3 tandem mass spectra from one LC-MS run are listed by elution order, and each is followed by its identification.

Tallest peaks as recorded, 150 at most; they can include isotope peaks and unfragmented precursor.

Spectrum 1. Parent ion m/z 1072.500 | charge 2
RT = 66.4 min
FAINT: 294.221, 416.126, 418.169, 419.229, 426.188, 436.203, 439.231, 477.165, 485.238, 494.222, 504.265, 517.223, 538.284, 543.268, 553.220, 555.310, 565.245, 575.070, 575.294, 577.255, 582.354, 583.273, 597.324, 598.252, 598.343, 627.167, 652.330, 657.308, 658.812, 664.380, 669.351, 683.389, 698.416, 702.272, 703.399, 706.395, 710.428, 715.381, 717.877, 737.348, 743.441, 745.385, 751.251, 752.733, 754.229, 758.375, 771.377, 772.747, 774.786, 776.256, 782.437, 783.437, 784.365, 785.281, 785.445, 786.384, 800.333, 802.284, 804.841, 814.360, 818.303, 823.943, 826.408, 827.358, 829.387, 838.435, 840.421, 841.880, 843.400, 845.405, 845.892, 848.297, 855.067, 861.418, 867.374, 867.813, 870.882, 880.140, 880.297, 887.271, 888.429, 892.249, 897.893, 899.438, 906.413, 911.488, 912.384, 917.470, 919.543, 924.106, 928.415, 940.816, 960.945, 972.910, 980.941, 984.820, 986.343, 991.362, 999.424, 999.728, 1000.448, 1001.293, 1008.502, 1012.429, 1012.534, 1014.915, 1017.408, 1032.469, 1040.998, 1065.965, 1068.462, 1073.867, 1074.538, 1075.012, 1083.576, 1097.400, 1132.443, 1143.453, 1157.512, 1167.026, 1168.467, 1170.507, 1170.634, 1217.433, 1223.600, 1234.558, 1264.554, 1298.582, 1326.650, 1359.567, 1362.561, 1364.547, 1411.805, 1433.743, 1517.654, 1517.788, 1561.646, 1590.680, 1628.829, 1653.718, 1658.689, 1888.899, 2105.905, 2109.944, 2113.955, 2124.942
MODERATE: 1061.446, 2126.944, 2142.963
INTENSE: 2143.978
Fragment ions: 1061.45 (y8+) | 1132.44 (y9+ +A) | 1362.56 (y11+ +ET) | 555.31 (b5+) | 782.44 (b7+ +QV) | 911.49 (b8+ +E) | 1012.53 (b9+ +T) | 1083.58 (b10+ +A) | 1326.65 (b12+ +NE) | 800.33 (y6-H2O+) | 538.28 (b5-NH3+) | 783.44 (b7+ isotope)
Proposed peptide: LALEQQVETANEEM[Oxidation]TFM[Oxidation]K
Posterior probability: 90%
Could also be: none

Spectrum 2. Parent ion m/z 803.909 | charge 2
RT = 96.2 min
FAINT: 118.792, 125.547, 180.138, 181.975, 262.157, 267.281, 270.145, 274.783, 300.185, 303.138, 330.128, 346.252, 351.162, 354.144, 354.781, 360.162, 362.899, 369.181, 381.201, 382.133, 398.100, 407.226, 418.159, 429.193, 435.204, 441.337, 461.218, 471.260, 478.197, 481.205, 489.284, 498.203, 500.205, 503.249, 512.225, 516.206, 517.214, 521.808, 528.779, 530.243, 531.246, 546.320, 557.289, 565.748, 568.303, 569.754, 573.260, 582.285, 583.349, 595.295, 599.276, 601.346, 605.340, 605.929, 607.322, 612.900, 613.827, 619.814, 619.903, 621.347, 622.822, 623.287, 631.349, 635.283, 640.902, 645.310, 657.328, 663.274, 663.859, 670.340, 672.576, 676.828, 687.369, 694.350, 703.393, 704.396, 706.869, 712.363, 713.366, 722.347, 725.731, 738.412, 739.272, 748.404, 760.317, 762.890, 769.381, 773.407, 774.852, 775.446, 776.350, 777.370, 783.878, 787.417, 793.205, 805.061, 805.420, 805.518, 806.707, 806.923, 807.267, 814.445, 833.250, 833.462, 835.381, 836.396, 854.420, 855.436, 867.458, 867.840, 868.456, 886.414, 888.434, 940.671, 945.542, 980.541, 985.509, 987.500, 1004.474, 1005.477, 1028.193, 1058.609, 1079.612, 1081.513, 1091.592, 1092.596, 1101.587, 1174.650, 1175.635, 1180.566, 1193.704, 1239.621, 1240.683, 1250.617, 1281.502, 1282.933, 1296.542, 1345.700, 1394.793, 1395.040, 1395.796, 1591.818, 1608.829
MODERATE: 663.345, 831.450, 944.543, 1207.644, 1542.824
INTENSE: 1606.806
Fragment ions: 703.39 (y6+) | 831.45 (y8+ +GA) | 944.54 (y9+ +L) | 1091.59 (y10+ +F) | 619.81 (y11++ +M[Oxidation]) | 663.35 (y12++ +S) | 748.40 (y14++ +AV) | 369.18 (b4+) | 516.21 (b5+ +M[Oxidation]) | 663.27 (b6+ +F) | 776.35 (b7+ +L) | 407.23 (y8-H2O++) | 351.16 (b4-H2O+) | 498.20 (b5-H2O+) | 599.28 (b6-CH4SO+) | 712.36 (b7-CH4SO+) | 769.38 (b8-CH4SO+) | 886.41 (b9-H2O+) | 722.35 (b14-NH3++) | 635.28 (a6+) | 1606.81 (precursor+) | 330.13 (internal EEA) | 429.19 (internal AVEE) | 481.21 (internal VSM[Oxidation]F) | 517.21 (b5+ isotope) | 704.40 (y6+ isotope) | 713.37 (b7-CH4SO+ isotope) | 945.54 (y9+ isotope) | 1092.60 (y10+ isotope)
Proposed peptide: [Gln->pyro-Glu]-QAVSM[Oxidation]FLGAVEEAKK
Posterior probability: 99%
Could also be: none

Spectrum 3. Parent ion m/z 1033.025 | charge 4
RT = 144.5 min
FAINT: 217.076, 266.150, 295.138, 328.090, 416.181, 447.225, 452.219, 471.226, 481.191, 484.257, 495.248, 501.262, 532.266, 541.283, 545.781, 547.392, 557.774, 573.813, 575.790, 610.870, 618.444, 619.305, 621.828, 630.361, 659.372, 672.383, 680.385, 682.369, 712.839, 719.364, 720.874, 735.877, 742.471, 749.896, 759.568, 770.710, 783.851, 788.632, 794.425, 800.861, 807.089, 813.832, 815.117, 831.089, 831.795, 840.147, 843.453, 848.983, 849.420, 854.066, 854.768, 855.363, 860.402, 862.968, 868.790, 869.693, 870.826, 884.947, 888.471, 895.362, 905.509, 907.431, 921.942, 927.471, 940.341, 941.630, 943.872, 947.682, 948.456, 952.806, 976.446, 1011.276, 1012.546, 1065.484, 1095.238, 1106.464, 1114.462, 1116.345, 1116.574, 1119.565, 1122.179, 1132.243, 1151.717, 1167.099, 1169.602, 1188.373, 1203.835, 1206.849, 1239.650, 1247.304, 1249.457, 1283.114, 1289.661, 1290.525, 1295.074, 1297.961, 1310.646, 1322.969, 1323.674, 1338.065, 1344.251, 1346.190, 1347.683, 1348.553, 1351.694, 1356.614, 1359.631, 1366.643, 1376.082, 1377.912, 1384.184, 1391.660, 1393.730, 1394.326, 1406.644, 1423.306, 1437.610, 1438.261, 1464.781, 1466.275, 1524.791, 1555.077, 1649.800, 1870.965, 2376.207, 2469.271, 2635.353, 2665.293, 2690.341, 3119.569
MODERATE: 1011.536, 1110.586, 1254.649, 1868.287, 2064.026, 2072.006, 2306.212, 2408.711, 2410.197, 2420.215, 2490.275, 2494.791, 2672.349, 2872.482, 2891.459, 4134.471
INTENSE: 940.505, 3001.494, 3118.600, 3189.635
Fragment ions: 532.27 (y4+) | 843.45 (y7+ +TPL) | 940.51 (y8+ +P) | 1011.54 (y9+ +A) | 1239.65 (y11+ +EV) | 1254.65 (y23++) | 794.43 (b8+) | 575.79 (b12++) | 619.31 (b13++ +S) | 719.36 (b15++ +LS) | 1524.79 (b16+ +S) | 807.09 (b24+++) | 2490.28 (b25+ +A) | 2690.34 (b27+ +SI) | 3118.60 (b31+) | 3189.64 (b32+ +A) | 2306.21 (y21-NH3+) | 1438.26 (y27-NH3++) | 2672.35 (b27-H2O+) | 1393.73 (b28-NH3++) | 2872.48 (b29-H2O+) | 3001.49 (b30-H2O+) | 1012.55 (y9+ isotope)
Proposed peptide: RPPGPTTSPASTSLSSPGQRDDLIASILSEVAPTPLDELR
Posterior probability: 90%
Could also be: none

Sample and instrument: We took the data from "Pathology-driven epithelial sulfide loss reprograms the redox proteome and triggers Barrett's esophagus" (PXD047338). The analysed material came from Homo sapiens. Recorded for this sample: material: esophageal biopsy. Protein digestion was performed with trypsin. Instrument used: timsTOF Pro 2.